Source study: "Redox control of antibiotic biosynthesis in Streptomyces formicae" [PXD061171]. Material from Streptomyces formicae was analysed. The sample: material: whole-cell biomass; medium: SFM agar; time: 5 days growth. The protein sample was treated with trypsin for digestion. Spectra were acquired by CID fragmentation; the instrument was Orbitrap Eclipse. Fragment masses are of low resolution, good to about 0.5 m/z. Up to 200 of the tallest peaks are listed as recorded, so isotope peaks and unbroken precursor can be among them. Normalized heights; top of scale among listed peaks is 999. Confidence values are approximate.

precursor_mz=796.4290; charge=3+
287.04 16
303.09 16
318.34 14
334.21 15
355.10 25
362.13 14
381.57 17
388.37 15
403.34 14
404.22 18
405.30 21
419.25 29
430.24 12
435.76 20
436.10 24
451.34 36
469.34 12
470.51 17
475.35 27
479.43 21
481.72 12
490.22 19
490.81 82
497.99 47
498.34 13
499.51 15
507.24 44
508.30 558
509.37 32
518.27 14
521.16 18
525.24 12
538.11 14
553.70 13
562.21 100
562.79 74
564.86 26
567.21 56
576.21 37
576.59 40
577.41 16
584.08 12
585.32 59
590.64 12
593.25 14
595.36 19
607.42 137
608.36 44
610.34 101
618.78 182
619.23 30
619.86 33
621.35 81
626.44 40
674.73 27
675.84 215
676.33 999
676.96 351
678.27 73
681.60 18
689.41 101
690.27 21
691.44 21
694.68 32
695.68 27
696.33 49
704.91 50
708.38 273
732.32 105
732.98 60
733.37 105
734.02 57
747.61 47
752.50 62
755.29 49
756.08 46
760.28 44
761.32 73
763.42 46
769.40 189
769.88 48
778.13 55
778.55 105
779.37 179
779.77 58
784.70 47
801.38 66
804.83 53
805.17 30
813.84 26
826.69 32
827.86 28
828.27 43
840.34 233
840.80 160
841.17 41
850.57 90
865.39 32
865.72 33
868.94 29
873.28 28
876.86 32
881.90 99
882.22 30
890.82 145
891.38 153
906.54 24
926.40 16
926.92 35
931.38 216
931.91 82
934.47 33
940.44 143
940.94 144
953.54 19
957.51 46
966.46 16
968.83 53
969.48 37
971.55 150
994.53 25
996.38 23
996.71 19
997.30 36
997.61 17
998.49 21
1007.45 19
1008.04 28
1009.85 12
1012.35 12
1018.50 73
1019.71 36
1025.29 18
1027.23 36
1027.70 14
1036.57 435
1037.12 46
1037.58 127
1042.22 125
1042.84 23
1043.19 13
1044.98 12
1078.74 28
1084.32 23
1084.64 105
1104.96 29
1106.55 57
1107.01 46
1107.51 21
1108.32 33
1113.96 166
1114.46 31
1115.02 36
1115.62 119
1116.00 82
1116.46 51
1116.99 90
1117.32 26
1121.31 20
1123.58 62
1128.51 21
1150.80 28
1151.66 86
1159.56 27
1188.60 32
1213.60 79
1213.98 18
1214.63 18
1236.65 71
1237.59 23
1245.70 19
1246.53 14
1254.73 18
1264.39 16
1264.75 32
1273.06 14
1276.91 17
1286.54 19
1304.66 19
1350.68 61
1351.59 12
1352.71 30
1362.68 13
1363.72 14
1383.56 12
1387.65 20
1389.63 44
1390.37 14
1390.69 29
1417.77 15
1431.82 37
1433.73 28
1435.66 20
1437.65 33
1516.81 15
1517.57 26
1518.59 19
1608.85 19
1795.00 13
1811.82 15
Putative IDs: {"[+304.2071]-RDAAFEELDGEAATVGK[+304.2071]": 0.99}
Elemental formula: C91[13C]14H169N23[15N]4O35
Calculated monoisotopic mass: 2386.2625 Da
Precursor mass error: +1.1 ppm
Source protein: Uncharacterized protein (KY5_2359c, A0A291Q7B8)
Taxon: Streptomyces formicae
Order not shown by the fragments: R1-D2, A3-F5
Peak annotations: y1+ = 451.34; y2+ = 508.30; y2+ M+1 = 509.37; b7++ = 562.21; y3+ = 607.42; y3+ M+1 = 608.36; b8++ = 618.78; b9++ = 676.33; y4-NH3+ = 691.44; b10++ = 704.91; y4+ = 708.38; b11++ = 769.40; y5+ = 779.37; b12++ = 804.83; b13++ = 840.34; y6+ = 850.57; b5+ = 865.39; b14-H2O++ = 881.90; b14++ = 891.38; y15++ = 906.54; b15-H2O++ = 931.38; b15++ = 940.94; b6+ = 994.53; y8+ = 1036.57; b7-NH3+ = 1106.55; b7+ = 1123.58; y9+ = 1151.66; b8+ = 1236.65; b8+ M+1 = 1237.59; y10+ = 1264.75